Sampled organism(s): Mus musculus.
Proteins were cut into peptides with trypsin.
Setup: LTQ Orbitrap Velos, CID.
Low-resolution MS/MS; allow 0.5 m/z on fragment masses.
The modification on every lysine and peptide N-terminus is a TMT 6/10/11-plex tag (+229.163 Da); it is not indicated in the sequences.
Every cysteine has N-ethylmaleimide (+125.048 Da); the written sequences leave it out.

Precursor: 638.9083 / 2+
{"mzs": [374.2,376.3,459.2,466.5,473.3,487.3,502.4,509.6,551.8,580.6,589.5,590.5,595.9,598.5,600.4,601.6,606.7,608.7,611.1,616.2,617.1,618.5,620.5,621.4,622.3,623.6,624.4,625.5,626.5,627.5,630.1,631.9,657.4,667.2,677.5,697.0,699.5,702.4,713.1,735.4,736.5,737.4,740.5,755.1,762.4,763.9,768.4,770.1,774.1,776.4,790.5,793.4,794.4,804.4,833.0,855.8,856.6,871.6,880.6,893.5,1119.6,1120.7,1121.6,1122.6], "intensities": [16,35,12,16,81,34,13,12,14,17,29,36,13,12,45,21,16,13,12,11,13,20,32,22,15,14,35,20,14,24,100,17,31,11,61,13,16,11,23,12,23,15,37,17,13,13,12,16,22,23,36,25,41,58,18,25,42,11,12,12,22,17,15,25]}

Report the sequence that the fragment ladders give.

Converting the precursor at m/z 638.9083 (2+) to neutral mass gives 1275.802 Da.

Reading from the C-terminal end, the y series starts at water plus a proton (19.018):
y1 376.3: +357.3 = K(+229.16)
y2 473.3: +97.0 = P
y3 620.5: +147.2 = F
y4 677.5: +57.0 = G
y5 790.5: +113.0 = L/I
Delta mass, final y ion to intact peptide (MH+): 486.3 = a gap consistent with A + W, or E + Q, or R + T, after taking off the terminal +229.16

Reading from the N-terminal end, the b series starts at a proton (1.007):
b2 374.2: +373.2 = a gap consistent with G + S, after taking off the terminal +229.16
b3 487.3: +113.1 = L/I
b4 600.4: +113.1 = L/I
b5 657.4: +57.0 = G
b6 804.4: +147.0 = F
Beyond the last b ion, up to the whole peptide (MH+, less water): 454.4 = a gap consistent with K(+229.16) + P

Together the steps give [373.2]LLGFPK, with each open stretch written as its mass. Read L as L or I.

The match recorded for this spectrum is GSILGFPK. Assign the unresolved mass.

[+229.1629]-GS accounts for the 373.2 gap (calc. 373.216).
The whole peptide comes to 1275.796 Da, against 1275.802 measured.

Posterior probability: 99%
Peaks accounted for: b2 (374.2), y1 (376.3), a3 (459.2), y2 (473.3), b3 (487.3), b4 (600.4), y3 (620.5), parent-H2O^2 (630.1), b5 (657.4), y4 (677.5), y5 (790.5), b6 (804.4)